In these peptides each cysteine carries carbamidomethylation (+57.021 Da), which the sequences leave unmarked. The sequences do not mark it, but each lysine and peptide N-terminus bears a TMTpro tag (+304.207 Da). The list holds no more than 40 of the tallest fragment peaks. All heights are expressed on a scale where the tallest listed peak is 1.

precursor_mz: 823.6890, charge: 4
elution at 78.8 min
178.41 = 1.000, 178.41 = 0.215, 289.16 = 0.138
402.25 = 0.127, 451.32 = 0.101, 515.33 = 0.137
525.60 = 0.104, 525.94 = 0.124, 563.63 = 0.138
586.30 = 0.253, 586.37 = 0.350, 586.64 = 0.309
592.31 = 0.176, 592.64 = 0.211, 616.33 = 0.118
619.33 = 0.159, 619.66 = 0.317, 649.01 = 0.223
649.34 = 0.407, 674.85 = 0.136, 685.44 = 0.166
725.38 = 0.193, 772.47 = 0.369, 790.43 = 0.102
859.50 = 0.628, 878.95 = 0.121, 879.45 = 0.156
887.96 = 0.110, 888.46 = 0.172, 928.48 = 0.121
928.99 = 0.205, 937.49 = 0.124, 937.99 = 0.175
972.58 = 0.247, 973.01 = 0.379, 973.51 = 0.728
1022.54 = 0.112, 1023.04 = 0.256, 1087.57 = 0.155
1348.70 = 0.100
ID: QSPEHNLTHPELSVAVEM[Oxidation]LSSVALINR
Probability correct: 98%
Not ruled out: none close
Elemental formula: C136[13C]7H236N38[15N]2O46S | Calculated mass: 3290.7254 Da | Mass error: +0.5 ppm | Matched intensity: 67% | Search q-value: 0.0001 | Source protein: Ras GTPase-activating-like protein IQGAP1 (IQGAP1, P46940) | Taxon: Homo sapiens | Residues the ladder does not order: Q1-H9, P10-E11, L12-S13, E17-M18, N26-R27
Labelled peaks:
289.16	y2 +NR
402.25	y3 +I
515.33	y4 +L
586.37	y5 +A
685.44	y6 +V
772.47	y7 +S
859.50	y8 +S
972.58	y9 +L
1348.70	b9
674.85	b9^2
525.60	b11^3 +PE
887.96	b13^2 +LS
592.31	b13^3
937.49	b14^2 +V
973.01	b15^2 +A
649.01	b15^3
1022.54	b16^2 +V
878.95	b13-H2O^2
928.48	b14-H2O^2
525.94	b11^3 iso1
592.64	b13^3 iso1
649.34	b15^3 iso1
879.45	b13-H2O^2 iso1
888.46	b13^2 iso1
928.99	b14-H2O^2 iso1
937.99	b14^2 iso1
973.51	b15^2 iso1
1023.04	b16^2 iso1

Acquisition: The specimen is from Homo sapiens. Digest: trypsin. Mass spectrometer Orbitrap Fusion Lumos, fragmentation HCD.